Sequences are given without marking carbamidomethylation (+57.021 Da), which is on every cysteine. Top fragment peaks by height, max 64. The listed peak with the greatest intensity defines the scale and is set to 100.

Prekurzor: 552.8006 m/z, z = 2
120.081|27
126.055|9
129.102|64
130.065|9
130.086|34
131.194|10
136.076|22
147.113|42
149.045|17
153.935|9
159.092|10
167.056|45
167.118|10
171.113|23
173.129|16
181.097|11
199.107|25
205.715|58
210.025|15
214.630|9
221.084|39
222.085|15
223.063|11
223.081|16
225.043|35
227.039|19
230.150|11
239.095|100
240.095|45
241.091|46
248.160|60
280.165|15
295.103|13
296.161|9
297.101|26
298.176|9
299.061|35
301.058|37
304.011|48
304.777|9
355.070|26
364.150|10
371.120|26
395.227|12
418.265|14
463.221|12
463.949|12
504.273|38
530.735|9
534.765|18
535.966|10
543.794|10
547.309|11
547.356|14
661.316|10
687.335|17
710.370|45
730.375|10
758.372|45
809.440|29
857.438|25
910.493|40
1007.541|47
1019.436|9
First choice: PPTVYEAVTK (very high)
Error: +0.3 ppm; Share of listed intensity explained: 42%; Backbone bonds with an ion: 9 of 9; Protein match: Glucose-6-phosphate 1-dehydrogenase (G6PD, P11413); Protein positions: 143-152; Precursor neutral mass: 1103.587 Da
Labelled peaks:
- 129.102: y1-H2O
- 130.086: y1-NH3
- 136.076: Y immonium
- 147.113: y1
- 167.118: a2
- 230.150: y2-H2O
- 248.160: y2
- 280.165: PTV-H2O internal
- 296.161: b3
- 298.176: PTV internal
- 364.150: YEA internal
- 395.227: b4
- 418.265: y4
- 463.221: VYEA internal
- 504.273: y9^2
- 543.794: precursor-H2O^2
- 547.309: y5
- 661.316: PTVYEA internal
- 687.335: b6
- 710.370: y6
- 730.375: a7
- 758.372: b7
- 809.440: y7
- 857.438: b8
- 910.493: y8
- 1007.541: y9

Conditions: Biological source: Homo sapiens. Proteolytic enzyme: trypsin. Instrument: Q Exactive HF; fragmentation: HCD.